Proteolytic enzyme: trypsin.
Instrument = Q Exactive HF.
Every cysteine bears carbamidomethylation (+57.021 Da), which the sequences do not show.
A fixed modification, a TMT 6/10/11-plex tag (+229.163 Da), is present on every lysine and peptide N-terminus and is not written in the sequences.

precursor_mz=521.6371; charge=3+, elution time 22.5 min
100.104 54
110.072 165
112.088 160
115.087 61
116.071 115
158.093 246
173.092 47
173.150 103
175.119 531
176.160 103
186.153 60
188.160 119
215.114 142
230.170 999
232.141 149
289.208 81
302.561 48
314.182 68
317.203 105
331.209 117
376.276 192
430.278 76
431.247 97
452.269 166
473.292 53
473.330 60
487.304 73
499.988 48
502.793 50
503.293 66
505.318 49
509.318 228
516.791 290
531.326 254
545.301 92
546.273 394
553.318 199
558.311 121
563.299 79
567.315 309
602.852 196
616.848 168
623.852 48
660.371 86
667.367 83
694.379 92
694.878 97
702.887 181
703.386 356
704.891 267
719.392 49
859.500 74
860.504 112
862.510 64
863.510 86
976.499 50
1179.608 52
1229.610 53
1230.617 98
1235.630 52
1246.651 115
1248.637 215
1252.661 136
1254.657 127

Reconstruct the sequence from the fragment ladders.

At charge 3+, a precursor m/z of 521.6371 gives a neutral mass of 1561.889 Da.

y series (read from the C-terminus; start 19.018, water plus a proton):
y1 175.119: +156.101 = R
y2 232.141: +57.022 = G
y3 331.209: +99.068 = V
y4 430.278: +99.069 = V
y5 531.326: +101.048 = T
y6 660.371: +129.045 = E
MH+ minus the last y ion: 902.53 = a gap, not read here

The b-ion series, read from the N-terminus, with a start of 1.007 (one proton):
b1 317.203: +316.196 = S with the terminal +229.16
b2 431.247: +114.044 = N
b3 546.273: +115.026 = D

b 546.273 plus y 660.371 differs from the neutral mass plus two protons by 357.26 = K(+229.16)

The sequence assigned to this spectrum is SNDKETVVGR, and its computed mass is 1561.883 Da.

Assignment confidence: almost certain, 99%
Peak annotations: 112.09 imm. R-17; 158.09 y(1)-17; 175.12 y(1); 215.11 y(2)-17; 230.17 intact tag; 232.14 y(2); 289.21 a(1); 314.18 y(3)-17; 317.20 b(1); 331.21 y(3); 430.28 y(4); 431.25 b(2); 452.27 b(4)^2+; 509.32 y(7)^2+; 516.79 b(5)^2+; 531.33 y(5); 546.27 b(3); 558.31 b(6)-18^2+; 567.32 b(6)^2+; 616.85 b(7)^2+; 623.85 y(9)^2+; 660.37 y(6); 703.39 int. DKET